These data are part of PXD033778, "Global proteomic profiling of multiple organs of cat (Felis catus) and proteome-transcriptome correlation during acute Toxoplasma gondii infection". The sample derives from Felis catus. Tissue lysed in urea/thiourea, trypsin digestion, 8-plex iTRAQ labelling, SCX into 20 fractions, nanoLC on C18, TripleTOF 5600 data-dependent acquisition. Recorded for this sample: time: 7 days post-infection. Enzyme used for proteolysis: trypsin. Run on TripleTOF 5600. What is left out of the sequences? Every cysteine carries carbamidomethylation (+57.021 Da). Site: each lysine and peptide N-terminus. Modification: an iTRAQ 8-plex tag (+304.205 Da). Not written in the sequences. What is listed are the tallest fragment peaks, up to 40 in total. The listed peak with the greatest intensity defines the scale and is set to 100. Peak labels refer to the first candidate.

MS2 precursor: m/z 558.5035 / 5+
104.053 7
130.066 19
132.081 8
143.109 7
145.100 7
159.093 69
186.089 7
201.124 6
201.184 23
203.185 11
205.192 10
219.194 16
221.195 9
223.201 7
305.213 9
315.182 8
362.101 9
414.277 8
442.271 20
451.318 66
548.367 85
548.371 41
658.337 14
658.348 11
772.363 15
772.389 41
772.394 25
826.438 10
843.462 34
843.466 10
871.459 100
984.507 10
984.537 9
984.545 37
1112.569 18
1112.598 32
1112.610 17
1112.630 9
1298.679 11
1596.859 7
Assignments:
mz,ion
104.053,M immonium
159.093,W immonium
305.213,whole tag
362.101,internal-MDD
414.277,a1
442.271,b1
451.318,y1
548.371,y2
658.348,b3
772.389,b4
843.462,a5
871.459,b5
984.545,b6
1112.598,b7
1298.679,b8
Likeliest peptide: HTDNVIQWLNAMDDIGLPK 99%
Modifications: only the fixed ones | Calculated monoisotopic mass: 2787.4839 Da | Mass error: -1.0 ppm | Matched intensity: 57% | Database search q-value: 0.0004 | Organism: Felis catus | Measured neutral mass: 2787.481 Da